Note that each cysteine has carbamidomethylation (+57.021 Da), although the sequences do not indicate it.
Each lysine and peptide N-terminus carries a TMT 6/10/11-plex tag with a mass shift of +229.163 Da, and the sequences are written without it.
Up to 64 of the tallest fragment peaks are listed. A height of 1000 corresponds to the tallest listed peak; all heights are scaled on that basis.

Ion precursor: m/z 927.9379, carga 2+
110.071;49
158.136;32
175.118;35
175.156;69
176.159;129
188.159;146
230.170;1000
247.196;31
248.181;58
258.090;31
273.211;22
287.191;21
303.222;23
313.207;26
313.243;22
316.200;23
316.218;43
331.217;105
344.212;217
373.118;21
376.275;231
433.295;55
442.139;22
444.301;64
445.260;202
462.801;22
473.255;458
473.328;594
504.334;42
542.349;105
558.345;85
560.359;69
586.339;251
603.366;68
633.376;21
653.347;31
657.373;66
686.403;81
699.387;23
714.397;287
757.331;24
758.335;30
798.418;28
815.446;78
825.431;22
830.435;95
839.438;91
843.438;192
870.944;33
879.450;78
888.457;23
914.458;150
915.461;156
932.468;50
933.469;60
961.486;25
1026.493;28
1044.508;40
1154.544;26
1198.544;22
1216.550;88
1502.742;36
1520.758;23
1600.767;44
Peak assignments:
y_1+: 376.275
y_2+: 473.328
b_1+: 344.212
b_2+: 473.255
b_3+: 586.339
b_4+: 714.397
b_5+: 843.438
y_3-H3PO4+: 542.349
y_4-H3PO4+: 657.373
y_6-H3PO4+: 914.458
b_5-H2O+: 825.431
a_1+: 316.218
a_2+: 445.260
a_3+: 558.345
a_4+: 686.403
a_5+: 815.446
int PC: 258.090
int PCD: 373.118
whole tag: 230.170
y_6-H3PO4+ 13C: 915.461
Peptide: NELQEPCDS(ph)PK [secure]
Mass error: -1.3 ppm
Intensity explained: 68%
Bond coverage: 7 of 10
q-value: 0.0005
From protein: Pre-mRNA cleavage complex 2 protein Pcf11 (PCF11, O94913)
Residues: 1512-1522
Protein's organism: Homo sapiens
Stretches of unproven order: P6-S9

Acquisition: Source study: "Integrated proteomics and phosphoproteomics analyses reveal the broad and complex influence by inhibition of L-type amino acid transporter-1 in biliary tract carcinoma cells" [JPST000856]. The sample under study is from Homo sapiens. Conditions of this sample: strain: KKU-213; material: biliary tract cancer cells; extract: IMAC phosphopeptide enrichment. The peptides come from proteins digested with trypsin. Data acquired on Q Exactive.